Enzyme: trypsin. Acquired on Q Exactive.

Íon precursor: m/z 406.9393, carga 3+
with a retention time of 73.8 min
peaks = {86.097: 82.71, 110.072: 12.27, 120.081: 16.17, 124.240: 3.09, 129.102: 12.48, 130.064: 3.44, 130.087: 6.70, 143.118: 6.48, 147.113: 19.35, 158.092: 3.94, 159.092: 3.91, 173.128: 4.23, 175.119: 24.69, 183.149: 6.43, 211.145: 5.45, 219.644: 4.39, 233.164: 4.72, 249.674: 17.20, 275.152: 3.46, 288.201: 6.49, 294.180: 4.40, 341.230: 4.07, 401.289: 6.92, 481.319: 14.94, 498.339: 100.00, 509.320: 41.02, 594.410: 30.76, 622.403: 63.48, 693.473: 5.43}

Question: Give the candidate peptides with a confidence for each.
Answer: RAIPALVPLLR [0.99]

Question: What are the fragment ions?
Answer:
- 86.097: imm L/I
- 158.092: y_1-NH3
- 175.119: y_1
- 183.149: IP-CO internal
- 211.145: IP internal
- 219.644: b_4++
- 249.674: y_4++
- 288.201: y_2
- 341.230: b_3
- 401.289: y_3
- 481.319: y_4-NH3
- 498.339: y_4
- 509.320: b_5
- 594.410: a_6
- 622.403: b_6
- 693.473: y_6-NH3

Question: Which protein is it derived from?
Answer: PBS lyase HEAT-like repeat protein (MXAN_1397, Q1DCG9), residues 127 to 137.

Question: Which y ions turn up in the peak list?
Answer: y1, y2, y3 and y4.

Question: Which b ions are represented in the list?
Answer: b3, b4, b5 and b6.